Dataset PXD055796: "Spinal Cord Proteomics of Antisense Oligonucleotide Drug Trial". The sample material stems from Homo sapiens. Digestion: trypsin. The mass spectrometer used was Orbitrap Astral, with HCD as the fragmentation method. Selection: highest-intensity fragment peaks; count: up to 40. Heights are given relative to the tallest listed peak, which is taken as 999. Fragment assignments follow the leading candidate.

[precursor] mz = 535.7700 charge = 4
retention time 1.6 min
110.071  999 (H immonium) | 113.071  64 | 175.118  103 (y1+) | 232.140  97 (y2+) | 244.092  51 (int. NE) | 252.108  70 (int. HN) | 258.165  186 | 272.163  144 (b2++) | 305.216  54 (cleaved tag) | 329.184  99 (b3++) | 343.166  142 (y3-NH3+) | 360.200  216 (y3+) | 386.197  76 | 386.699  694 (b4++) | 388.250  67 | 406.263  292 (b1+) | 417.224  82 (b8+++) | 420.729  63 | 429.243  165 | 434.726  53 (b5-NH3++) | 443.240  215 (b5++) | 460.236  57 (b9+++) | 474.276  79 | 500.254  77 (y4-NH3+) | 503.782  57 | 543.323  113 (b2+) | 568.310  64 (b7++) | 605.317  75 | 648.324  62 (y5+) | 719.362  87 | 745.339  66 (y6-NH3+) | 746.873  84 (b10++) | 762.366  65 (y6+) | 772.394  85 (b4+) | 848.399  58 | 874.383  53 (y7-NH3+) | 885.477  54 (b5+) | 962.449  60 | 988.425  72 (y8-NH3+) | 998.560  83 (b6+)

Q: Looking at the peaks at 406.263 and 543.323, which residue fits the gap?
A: The two peaks differ by 137.060; this matches histidine (H), residue mass 137.059.

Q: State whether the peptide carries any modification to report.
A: Yes. On the peptide: a TMTpro tag on the N-terminus and citrullination on R12.

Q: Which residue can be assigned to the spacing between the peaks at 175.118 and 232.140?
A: Gap of 57.022 observed, consistent with residue mass 57.021 for glycine (G).

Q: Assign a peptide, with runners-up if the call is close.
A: (tmtpro)-THNDIIHNENMR(cit)QGR, 90%

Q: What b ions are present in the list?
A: b1, b2, b3, b4, b5, b6, b7, b8, b9 and b10.

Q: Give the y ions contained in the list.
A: y1, y2, y3, y5 and y6.

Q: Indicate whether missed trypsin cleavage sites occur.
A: No.